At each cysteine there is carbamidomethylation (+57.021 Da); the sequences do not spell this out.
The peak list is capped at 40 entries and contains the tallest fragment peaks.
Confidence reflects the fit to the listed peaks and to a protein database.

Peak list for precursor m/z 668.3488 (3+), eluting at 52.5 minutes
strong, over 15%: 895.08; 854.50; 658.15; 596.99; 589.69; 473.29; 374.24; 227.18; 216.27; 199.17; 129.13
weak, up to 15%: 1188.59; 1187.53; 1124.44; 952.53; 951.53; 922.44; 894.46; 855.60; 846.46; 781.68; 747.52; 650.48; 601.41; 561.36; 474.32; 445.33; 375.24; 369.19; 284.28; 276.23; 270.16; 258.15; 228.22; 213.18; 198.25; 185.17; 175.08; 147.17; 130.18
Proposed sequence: SKPEFVKPEDVSADVVEK [very high, 99%]
PTMs: none | Chemical formula: C89H143N21O31 | Monoisotopic mass: 2002.0259 Da | Precursor error: -0.7 ppm | Matched intensity: 55% | Neutral mass: 2002.025 Da | Specificity: one end was not made by the enzyme | Stretches of unproven order: S1-K2, P3-E4, F5-K7, P8-D10, S12-V16
Identified fragments: y1-H2O at 129.13; y1 at 147.17; b2-H2O at 198.25; b2-NH3 at 199.17; b2 at 216.27; y2-H2O at 258.15; y2 at 276.23; y7 2+ at 374.24; a5 at 561.36; y5 or b5 at 589.69; y16 3+ at 596.99; y7 at 747.52; y14 2+ at 781.68; y8 at 846.46; y16 2+ at 894.46; y11 at 1187.53; y11 iso1 at 1188.59

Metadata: Origin (species): Salmonella phage SPN3US. Conditions of this sample: material: cells; medium: M9CA medium with glucose. Enzymatic digestion was performed using trypsin. Spectra from Orbitrap Fusion Lumos. Expect fragment mass errors of up to 0.5 m/z.